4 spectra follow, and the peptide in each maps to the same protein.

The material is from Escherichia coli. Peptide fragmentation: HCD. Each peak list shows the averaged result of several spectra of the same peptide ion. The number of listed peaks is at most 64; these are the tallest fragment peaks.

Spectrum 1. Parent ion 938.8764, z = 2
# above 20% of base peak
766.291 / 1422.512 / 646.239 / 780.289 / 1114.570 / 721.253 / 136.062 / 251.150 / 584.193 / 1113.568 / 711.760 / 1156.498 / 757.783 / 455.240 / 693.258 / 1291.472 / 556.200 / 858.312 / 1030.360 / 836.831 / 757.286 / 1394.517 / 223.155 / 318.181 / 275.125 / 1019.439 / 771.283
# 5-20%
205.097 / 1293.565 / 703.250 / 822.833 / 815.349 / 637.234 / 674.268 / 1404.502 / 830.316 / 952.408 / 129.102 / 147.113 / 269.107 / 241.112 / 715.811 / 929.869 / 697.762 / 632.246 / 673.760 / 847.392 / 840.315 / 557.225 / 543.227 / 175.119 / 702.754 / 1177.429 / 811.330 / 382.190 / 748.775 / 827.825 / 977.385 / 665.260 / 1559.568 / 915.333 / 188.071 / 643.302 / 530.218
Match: SDEDHHHGDFNMHLW
How sure: very high
Fragment assignments:
y1	205.097
y2	318.181
y3	455.240
y6	847.392
y8	1019.439
y9	1156.498
y10	1293.565
y11^2	715.811
b5	584.193
b6	721.253
b7	858.312
b8	915.333
b9	1030.360
b10	1177.429
b11	1291.472
b11^2	646.239
b12	1422.512
b12^2	711.760
b13	1559.568
b13^2	780.289
b14^2	836.831
b11-H2O^2	637.234
b12-H2O	1404.502
b12-H2O^2	702.754
b13-H2O^2	771.283
b14-H2O^2	827.825
a5	556.200
a6	693.258
a7	830.316
a12	1394.517
prec-H2O^2	929.869
internal HL-CO	223.155
internal MH-CO	241.112
internal HL	251.150
internal MH	269.107
internal HH	275.125
internal MHL	382.190
internal FNMH	530.218

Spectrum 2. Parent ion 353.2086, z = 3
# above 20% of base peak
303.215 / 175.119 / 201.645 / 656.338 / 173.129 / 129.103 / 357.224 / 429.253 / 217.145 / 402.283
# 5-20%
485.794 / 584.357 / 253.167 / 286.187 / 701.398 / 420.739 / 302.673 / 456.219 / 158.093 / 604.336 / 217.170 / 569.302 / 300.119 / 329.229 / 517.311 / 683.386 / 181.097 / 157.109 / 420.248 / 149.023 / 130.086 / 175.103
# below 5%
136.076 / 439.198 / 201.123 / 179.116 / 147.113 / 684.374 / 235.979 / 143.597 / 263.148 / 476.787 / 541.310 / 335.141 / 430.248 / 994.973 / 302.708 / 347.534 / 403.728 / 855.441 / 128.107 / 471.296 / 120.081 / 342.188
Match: SLRPSDVKR
How sure: very high
Fragment assignments:
y1	175.119
y2	303.215
y3	402.283
y3^2	201.645
y4	517.311
y5^2	302.673
y6	701.398
y7^2	429.253
y8^2	485.794
b2	201.123
b3	357.224
b3^2	179.116
b5	541.310
b6	656.338
y1-H2O	157.109
y1-NH3	158.093
y2-NH3	286.187
y2-NH3^2	143.597
y6-H2O	683.386
y6-NH3	684.374
y7-H2O^2	420.248
y7-NH3^2	420.739
y8-H2O^2	476.787
a2	173.129
a3	329.229
prec-NH3^3	347.534
internal PSD	300.119
internal RPSD	456.219

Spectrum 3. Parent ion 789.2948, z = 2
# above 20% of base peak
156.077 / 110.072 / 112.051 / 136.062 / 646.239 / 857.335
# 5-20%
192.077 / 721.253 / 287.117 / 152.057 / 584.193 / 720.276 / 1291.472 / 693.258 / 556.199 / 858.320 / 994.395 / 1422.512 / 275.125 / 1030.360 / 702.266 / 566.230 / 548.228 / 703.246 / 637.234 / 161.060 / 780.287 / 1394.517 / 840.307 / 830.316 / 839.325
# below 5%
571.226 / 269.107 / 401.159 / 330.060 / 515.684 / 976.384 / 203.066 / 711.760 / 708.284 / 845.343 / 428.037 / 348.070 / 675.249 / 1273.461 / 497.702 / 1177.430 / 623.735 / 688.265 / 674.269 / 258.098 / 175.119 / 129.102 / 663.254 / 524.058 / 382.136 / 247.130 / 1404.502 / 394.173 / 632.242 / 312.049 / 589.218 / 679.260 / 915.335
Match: SDEDHHHGDFNMH
How sure: very high
Fragment assignments:
y1	156.077
y2	287.117
y3	401.159
y4	548.228
y5	663.254
y6	720.276
y7	857.335
y8	994.395
y8^2	497.702
y9^2	566.230
y11^2	688.265
b2	203.066
b5	584.193
b6	721.253
b7	858.320
b8	915.335
b9	1030.360
b9^2	515.684
b10	1177.430
b10^2	589.218
b11	1291.472
b11^2	646.239
b12	1422.512
b12^2	711.760
y2-H2O	269.107
y6-H2O	702.266
y7-H2O	839.325
y8-H2O	976.384
y11-H2O^2	679.260
b6-H2O	703.246
b7-H2O	840.307
b11-H2O	1273.461
b11-H2O^2	637.234
b12-H2O	1404.502
a5	556.199
a6	693.258
a7	830.316
a12	1394.517
prec-H2O^2	780.287
internal HH-CO	247.130
internal HH	275.125
internal EDH	382.136
imm(H)	110.072

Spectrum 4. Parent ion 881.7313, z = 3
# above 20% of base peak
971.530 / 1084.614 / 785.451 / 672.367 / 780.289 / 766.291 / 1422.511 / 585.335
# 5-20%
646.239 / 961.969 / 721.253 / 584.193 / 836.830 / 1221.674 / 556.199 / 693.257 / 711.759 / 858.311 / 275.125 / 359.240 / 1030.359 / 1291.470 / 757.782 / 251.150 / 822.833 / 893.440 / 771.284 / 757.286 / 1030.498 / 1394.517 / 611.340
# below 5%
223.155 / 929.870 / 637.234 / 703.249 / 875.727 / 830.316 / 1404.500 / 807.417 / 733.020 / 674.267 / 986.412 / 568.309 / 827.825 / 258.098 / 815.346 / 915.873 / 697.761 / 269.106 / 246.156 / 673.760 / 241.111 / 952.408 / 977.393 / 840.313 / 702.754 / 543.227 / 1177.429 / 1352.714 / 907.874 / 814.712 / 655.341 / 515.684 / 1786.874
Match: SDEDHHHGDFNMHLWLSPEIAR
How sure: very high
Fragment assignments:
y2	246.156
y3	359.240
y5	585.335
y6	672.367
y7	785.451
y8	971.530
y9	1084.614
y10	1221.674
y10^2	611.340
y11	1352.714
y13^2	807.417
y15^2	893.440
y16^2	961.969
y17^2	1030.498
b5	584.193
b6	721.253
b7	858.311
b9	1030.359
b9^2	515.684
b10	1177.429
b11	1291.470
b11^2	646.239
b12	1422.511
b12^2	711.759
b13^2	780.289
b14^2	836.830
b15^2	929.870
b16^2	986.412
y5-NH3	568.309
y6-NH3	655.341
b6-H2O	703.249
b11-H2O^2	637.234
b12-H2O	1404.500
b12-H2O^2	702.754
b13-H2O^2	771.284
b14-H2O^2	827.825
a5	556.199
a6	693.257
a7	830.316
a12	1394.517
prec-H2O^3	875.727
internal HL-CO	223.155
internal MH-CO	241.111
internal HL	251.150
internal MH	269.106
internal HH	275.125

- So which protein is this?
  High-affinity zinc uptake system protein ZnuA (znuA, P39172).

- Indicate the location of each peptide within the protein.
  SLRPSDVKR (63-71), SDEDHHHGDFNMH (131-143), SDEDHHHGDFNMHLW (131-145), SDEDHHHGDFNMHLWLSPEIAR (131-152).

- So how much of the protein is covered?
  Sequence coverage is 10% (31 of 310 residues).